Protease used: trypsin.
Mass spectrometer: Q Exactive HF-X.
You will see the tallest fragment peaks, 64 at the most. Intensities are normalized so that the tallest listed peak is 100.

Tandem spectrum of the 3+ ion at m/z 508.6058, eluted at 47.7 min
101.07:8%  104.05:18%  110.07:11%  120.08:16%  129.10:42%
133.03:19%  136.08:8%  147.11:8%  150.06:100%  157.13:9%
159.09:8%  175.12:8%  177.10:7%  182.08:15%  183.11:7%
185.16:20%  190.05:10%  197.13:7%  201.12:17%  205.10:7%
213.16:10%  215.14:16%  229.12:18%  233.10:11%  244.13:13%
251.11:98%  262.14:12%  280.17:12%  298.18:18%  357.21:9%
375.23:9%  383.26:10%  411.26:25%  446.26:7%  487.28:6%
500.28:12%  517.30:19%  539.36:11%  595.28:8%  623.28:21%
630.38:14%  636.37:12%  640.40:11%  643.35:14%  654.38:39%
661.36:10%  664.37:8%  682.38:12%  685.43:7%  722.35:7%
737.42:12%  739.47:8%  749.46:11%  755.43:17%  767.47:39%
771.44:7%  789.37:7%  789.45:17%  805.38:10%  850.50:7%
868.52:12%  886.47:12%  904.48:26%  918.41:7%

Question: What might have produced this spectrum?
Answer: ALHDDAVTALAALDK
Certainty: 99%

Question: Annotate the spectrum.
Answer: 147.11 (y1+), 262.14 (y2+), 375.23 (y3+), 446.26 (y4+), 517.30 (y5+), 630.38 (y6+), 623.28 (b6+), 722.35 (b7+), 129.10 (y1-H2O+), 244.13 (y2-H2O+), 357.21 (y3-H2O+), 805.38 (b8-H2O+), 157.13 (a2+), 595.28 (a6+), 110.07 (imm(H))

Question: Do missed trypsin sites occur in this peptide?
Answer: No site was missed.

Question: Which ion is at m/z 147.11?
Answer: The signal at m/z 147.11 is annotated y1+: the last residue (K), charge 1+.